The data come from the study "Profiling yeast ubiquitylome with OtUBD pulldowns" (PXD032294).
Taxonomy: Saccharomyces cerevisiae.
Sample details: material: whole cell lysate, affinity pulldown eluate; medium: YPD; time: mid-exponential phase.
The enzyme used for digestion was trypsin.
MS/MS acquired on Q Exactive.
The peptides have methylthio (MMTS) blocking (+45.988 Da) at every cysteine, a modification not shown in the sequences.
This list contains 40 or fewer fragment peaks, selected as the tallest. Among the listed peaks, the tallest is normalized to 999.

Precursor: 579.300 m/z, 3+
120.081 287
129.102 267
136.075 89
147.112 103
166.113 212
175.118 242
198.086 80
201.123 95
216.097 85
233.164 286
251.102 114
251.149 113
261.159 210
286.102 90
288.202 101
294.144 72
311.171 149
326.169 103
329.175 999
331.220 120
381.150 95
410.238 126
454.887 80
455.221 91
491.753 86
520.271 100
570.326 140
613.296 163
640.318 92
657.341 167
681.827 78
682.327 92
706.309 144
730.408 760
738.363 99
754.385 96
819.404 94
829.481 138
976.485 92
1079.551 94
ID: FLIHNEPIDPNDRR (very high, 99%)
Elemental formula: C76H118N24O23 | Calculated monoisotopic mass: 1734.8802 Da | Protein's organism: Saccharomyces cerevisiae | Precursor neutral mass: 1734.878 Da | Order not fixed by the main ion series: F1-L2, N5-E6, P7-D9, P10-D12
Fragment assignments: F immonium (120.081) | y2(2+) (166.113) | y1 (175.118) | a2 (233.164) | int. IH (251.149) | b2 (261.159) | int. PID (326.169) | y5(2+) (329.175) | y2 (331.220) | int. HNE (381.150) | y11(3+) (454.887) | y11(3+) 13C (455.221) | y8(2+) (491.753) | y10(2+) (613.296) | y5-17 (640.318) | y5 (657.341) | y11(2+) (681.827) | y11(2+) 13C (682.327) | y12(2+) (738.363) | b6 (754.385) | b9 (1079.551)